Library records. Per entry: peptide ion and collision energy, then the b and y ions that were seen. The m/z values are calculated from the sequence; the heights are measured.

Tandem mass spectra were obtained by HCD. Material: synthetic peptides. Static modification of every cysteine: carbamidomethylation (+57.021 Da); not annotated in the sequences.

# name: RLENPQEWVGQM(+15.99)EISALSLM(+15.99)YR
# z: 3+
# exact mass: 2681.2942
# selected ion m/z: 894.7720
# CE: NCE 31
Product m/z	Intensity	Ion
1530.729	138	y13
1345.649	93	y11
1337.660	187	b11
1209.601	171	b10
1198.614	197	y10
1152.580	748	b9
1069.571	278	y9
1053.511	475	b8
956.487	999	y8
869.455	428	y7
867.432	932	b7
807.372	112	b13²⁺
798.418	389	y6
742.851	188	b12²⁺
738.389	278	b6
685.334	472	y5
669.333	42	b11²⁺
610.331	43	b5
605.304	78	b10²⁺
598.302	145	y4
576.793	145	b9²⁺
527.259	156	b8²⁺
513.278	576	b4
434.220	97	b7²⁺
399.235	153	b3
369.698	71	b6²⁺
338.182	119	y2
270.192	54	b2
175.119	113	y1
$$$$

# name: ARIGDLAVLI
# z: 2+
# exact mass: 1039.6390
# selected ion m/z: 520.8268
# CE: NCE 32
Product m/z	Intensity	Ion
909.552	177	b9
796.468	999	b8
697.399	619	b7
626.362	85	b6
513.278	84	b5
398.737	23	b8²⁺
349.203	51	b7²⁺
344.254	3	y3
341.230	3	b3
313.685	10	b6²⁺
245.186	301	y2
228.146	6	b2
132.102	108	y1
$$$$

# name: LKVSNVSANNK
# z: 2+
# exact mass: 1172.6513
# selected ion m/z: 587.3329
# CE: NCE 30
Product m/z	Intensity	Ion
932.480	999	y9
833.411	710	y8
746.379	130	y7
641.398	66	b6
632.336	123	y6
533.268	312	y5
530.791	374	y10²⁺
446.236	67	y4
375.199	65	y3
341.255	218	b3
261.156	67	y2
242.186	408	b2
147.113	99	y1
$$$$

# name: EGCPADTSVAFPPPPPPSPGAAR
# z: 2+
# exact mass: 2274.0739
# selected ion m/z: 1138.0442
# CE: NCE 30
Product m/z	Intensity	Ion
1358.722	95	y14
1287.684	103	y13
1140.616	999	y12
1043.563	145	y11
988.404	33	b10
946.510	128	y10
849.458	65	y9
752.405	23	y8
731.266	20	b7
570.812	31	y12²⁺
522.285	19	y11²⁺
347.102	21	b3
$$$$

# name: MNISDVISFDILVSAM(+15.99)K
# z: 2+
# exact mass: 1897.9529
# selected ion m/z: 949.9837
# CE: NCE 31
Product m/z	Intensity	Ion
1540.793	74	y14
1338.734	85	y12
1239.665	353	y11
1126.581	522	y10
1039.549	117	y9
664.370	128	y6
660.302	109	b6
561.234	122	b5
551.286	125	y5
452.217	501	y4
359.175	262	b3
294.148	92	y2
246.091	999	b2
147.113	75	y1
$$$$

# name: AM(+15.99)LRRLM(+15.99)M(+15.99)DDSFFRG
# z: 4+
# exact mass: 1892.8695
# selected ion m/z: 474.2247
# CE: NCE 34
Product m/z	Intensity	Ion
728.336	38	y6
684.807	49	b11²⁺
641.291	133	b10²⁺
613.309	225	y5
583.778	80	b9²⁺
526.277	411	y4
452.746	93	b7²⁺
389.521	25	b9³⁺
379.209	999	y3
351.178	21	b8³⁺
322.687	14	b5²⁺
302.167	69	b7³⁺
263.642	38	y4²⁺
232.140	84	y2
219.080	43	b2
$$$$

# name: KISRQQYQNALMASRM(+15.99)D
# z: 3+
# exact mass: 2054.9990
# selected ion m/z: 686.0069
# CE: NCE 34
Product m/z	Intensity	Ion
1330.723	20	b11
1217.639	54	b10
1152.514	32	y10
1146.601	53	b9
1032.558	145	b8
1024.455	166	y9
964.459	79	y16²⁺
910.412	204	y8
907.917	202	y15²⁺
904.500	235	b7
839.375	553	y7
741.437	219	b6
731.385	34	b12²⁺
726.291	999	y6
665.865	109	b11²⁺
613.378	82	b5
609.323	488	b10²⁺
595.250	648	y5
573.804	526	b9²⁺
524.213	282	y4
516.783	361	b8²⁺
485.319	67	b4
452.754	234	b7²⁺
437.181	37	y3
420.191	24	y7²⁺
371.222	150	b6²⁺
363.649	40	y6²⁺
329.218	18	b3
307.193	34	b5²⁺
281.080	51	y2
242.186	107	b2
134.045	50	y1
$$$$

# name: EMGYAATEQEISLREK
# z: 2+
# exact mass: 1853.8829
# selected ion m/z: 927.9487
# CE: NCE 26
Product m/z	Intensity	Ion
1374.722	519	y12
1303.685	864	y11
1232.648	887	y10
1131.600	469	y9
1002.558	553	y8
874.499	272	y7
863.427	411	y15²⁺
797.907	999	y14²⁺
769.396	213	y13²⁺
745.457	298	y6
687.865	361	y12²⁺
652.346	110	y11²⁺
632.373	769	y5
623.249	251	b6
552.212	209	b5
545.341	101	y4
432.257	236	y3
318.112	100	b3
261.090	95	b2
147.113	52	y1
$$$$

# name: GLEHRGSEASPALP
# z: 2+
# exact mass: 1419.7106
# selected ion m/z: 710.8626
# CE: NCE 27
Product m/z	Intensity	Ion
1305.655	73	b13
1192.571	107	b12
1121.570	7	y11
1024.481	124	b10
937.449	31	b9
866.411	15	b8
653.331	720	b13²⁺
596.789	999	b12²⁺
593.315	6	b5
561.270	92	b11²⁺
512.744	122	b10²⁺
484.277	7	y5
469.228	11	b9²⁺
397.245	44	y4
300.192	7	y3
229.155	57	y2
171.113	5	b2
116.071	106	y1
$$$$

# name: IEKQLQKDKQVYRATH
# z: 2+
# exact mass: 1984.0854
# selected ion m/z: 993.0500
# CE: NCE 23
Product m/z	Intensity	Ion
1486.812	116	y12
1338.774	97	b11
1245.670	246	y10
1117.575	324	y9
1111.647	121	b9
1002.548	839	y8
983.552	872	b8
915.515	861	b15²⁺
874.453	148	y7
871.987	999	y14²⁺
868.525	247	b7
864.991	321	b14²⁺
829.473	185	b13²⁺
807.939	313	y13²⁺
746.394	161	y6
740.430	137	b6
647.326	171	y5
612.372	98	b5
499.287	105	b4
156.077	95	y1
$$$$

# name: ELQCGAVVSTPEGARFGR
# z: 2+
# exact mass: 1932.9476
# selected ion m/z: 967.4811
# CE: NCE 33
Product m/z	Intensity	Ion
1563.770	64	y15
1275.680	97	y12
1176.612	319	y11
1077.544	474	y10
990.512	110	y9
902.960	999	y17²⁺
889.464	535	y8
857.419	197	b8
846.418	524	y16²⁺
782.388	479	y15²⁺
758.350	389	b7
702.373	285	y14²⁺
673.862	196	y13²⁺
663.369	952	y6
659.282	548	b6
638.344	91	y12²⁺
588.245	58	b5
539.275	66	y10²⁺
531.223	179	b4
379.209	224	y3
371.193	290	b3
232.140	74	y2
175.119	325	y1
$$$$

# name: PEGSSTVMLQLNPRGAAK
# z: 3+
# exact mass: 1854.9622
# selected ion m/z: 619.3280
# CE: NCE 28
Product m/z	Intensity	Ion
1198.672	65	y11
1067.632	66	y10
1030.487	58	b10
954.548	149	y9
902.429	44	b9
879.962	557	y17²⁺
855.436	50	b17²⁺
826.489	194	y8
819.917	41	b16²⁺
815.441	999	y16²⁺
786.930	90	y15²⁺
743.414	125	y14²⁺
713.405	198	y7
699.898	66	y13²⁺
658.304	143	b7
649.374	69	y12²⁺
599.840	111	y11²⁺
599.362	208	y6
559.236	33	b6
534.320	67	y10²⁺
477.778	31	y9²⁺
413.748	42	y8²⁺
371.156	50	b4
357.206	17	y7²⁺
300.185	20	y6²⁺
284.124	85	b3
227.103	419	b2
218.150	35	y2
147.113	109	y1
145.097	26	y3²⁺
$$$$

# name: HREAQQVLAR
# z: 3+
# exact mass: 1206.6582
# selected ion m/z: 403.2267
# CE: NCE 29
Product m/z	Intensity	Ion
750.364	204	b6
622.306	422	b5
586.367	396	y5
535.807	191	y9²⁺
494.247	232	b4
458.309	668	y4
425.220	108	b7²⁺
423.210	79	b3
375.686	648	b6²⁺
359.240	999	y3
311.656	647	b5²⁺
294.167	75	b2
247.627	124	b4²⁺
246.156	327	y2
229.658	17	y4²⁺
212.109	150	b3²⁺
180.124	15	y3²⁺
175.119	367	y1
147.587	51	b2²⁺
$$$$

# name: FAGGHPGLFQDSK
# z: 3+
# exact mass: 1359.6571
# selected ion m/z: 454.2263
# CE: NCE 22
Product m/z	Intensity	Ion
891.457	82	y8
884.441	5	b9
794.404	16	y7
737.383	18	y6
737.373	18	b8
624.299	20	y5
624.289	20	b7
607.302	693	y12²⁺
571.783	999	y11²⁺
564.267	49	b11²⁺
543.272	18	y10²⁺
514.762	21	y9²⁺
506.754	4	b10²⁺
477.230	10	y4
470.215	53	b5
446.232	205	y8²⁺
442.724	4	b9²⁺
369.190	6	b8²⁺
349.172	7	y3
312.653	12	y5²⁺
312.648	12	b7²⁺
276.134	4	b3
235.611	11	b5²⁺
234.145	129	y2
219.113	194	b2
147.113	12	y1
$$$$